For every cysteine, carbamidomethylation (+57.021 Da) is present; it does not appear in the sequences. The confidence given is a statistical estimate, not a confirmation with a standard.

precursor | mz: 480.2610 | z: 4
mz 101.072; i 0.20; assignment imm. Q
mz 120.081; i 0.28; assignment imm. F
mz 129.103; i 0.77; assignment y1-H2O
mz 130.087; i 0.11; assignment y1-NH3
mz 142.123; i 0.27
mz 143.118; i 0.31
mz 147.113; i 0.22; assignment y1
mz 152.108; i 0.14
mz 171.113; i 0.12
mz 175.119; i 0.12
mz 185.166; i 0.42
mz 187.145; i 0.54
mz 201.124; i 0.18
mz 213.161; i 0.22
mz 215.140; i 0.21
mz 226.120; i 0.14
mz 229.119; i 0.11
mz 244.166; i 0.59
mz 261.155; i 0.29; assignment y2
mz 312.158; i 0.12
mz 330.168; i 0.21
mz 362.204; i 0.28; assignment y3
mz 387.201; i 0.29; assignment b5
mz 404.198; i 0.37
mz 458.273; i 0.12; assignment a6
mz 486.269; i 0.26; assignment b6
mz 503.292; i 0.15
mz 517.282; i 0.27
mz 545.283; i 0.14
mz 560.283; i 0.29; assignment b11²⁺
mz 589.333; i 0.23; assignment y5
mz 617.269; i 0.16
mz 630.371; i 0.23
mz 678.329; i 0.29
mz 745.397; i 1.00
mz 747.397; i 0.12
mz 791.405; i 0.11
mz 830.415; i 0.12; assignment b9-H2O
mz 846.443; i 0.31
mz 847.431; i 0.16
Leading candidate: KSGGGVQFSRDPLNLTNK - 90%
Elemental formula: C82H136N26O27; Theoretical neutral mass: 1917.0068 Da; Backbone bonds with an ion: 7 of 17; From protein: Ribosomal eL28/Mak16 domain-containing protein (NCU06210, Q7SBB3); Residues: 26-43; Taxon: Neurospora crassa; Precursor neutral mass: 1917.015 Da; Residues the ladder does not order: K1-G5, Q7-D11, P12-L13, N14-L15

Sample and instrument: Sample: Neurospora crassa. The study asks how Neurospora crassa changes protein phosphorylation in the first minutes after sensing plant cell wall-related sugars. Sucrose-grown wild-type mycelium was starved briefly, then shifted for 2 min to D-galacturonic acid plus L-rhamnose, D-glucose, D-xylose, cellobiose or glucomannodextrins, or kept for 1 h without carbon, with 4 biological replicates. Global proteome and IMAC-enriched phosphoproteome were measured label-free. Conditions of this sample: strain: FGSC 2489; genotype: wild type; medium: Vogel's salts, pre-grown on 2% sucrose; treatment: D-xylose; dose: 2 mM; time: 2 minute. Digestion protease: trypsin. Mass spectrometer used: Q Exactive.